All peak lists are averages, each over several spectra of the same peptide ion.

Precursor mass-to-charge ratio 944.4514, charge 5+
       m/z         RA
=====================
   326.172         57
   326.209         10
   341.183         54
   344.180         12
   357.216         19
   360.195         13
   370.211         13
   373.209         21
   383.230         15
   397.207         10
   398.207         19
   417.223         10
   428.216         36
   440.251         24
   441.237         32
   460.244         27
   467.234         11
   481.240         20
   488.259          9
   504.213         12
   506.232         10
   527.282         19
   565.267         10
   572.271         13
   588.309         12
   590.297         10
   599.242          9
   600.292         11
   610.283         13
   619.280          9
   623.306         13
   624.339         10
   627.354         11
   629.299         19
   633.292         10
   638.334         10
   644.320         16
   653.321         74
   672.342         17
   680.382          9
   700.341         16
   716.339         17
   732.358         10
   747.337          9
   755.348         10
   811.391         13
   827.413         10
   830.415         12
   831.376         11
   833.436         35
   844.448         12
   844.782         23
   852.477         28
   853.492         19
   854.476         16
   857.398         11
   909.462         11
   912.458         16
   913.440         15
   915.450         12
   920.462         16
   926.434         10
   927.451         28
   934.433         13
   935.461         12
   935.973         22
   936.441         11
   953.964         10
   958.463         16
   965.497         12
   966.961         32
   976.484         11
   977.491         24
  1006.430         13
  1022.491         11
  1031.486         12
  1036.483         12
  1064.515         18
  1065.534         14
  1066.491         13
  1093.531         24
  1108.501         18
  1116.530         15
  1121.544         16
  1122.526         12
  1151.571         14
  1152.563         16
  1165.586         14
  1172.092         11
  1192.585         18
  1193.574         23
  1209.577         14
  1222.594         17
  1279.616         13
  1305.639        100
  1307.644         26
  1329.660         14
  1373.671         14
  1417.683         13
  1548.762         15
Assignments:
mz,ion
1305.639,y13
653.321,y13 2+
833.436,y7
966.961,y20 2+
460.244,y4
977.491,y9
1193.574,b12 M+1
373.209,y3
398.207,internal-PSGGV
1064.515,y10
1192.585,b12
1152.563,y11 M+1
1121.544,b11
644.320,y13-H2O 2+
958.463,y20-NH3 2+
920.462,y8
1151.571,y11
1329.660,b26 2+
1065.534,b22 2+
623.306,y5
360.195,y6-NH3 2+
1417.683,b14-H2O
572.271,b6-H2O
1022.491,b10
857.398,b9-H2O
909.462,y19-H2O 2+
417.223,y7 2+
590.297,b6
Potential peptides:
1) ISNSTSPTSFVAWGGGAGTTHLN(+0.98)VQWQPSGGVTEPGSSGSPIYSPEK, 85%
PTMs: deamidation on N23 | Molecular formula: C207H309N55O72 | Bonds covered: 16 of 46 | Residues the ladder does not order: I1-S6, P7-F10, W13-L22, N23-W26, P28-E34, P35-G36, P41-I42, P45-K47

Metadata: Sample species: Escherichia coli. The spectra were recorded with HCD fragmentation.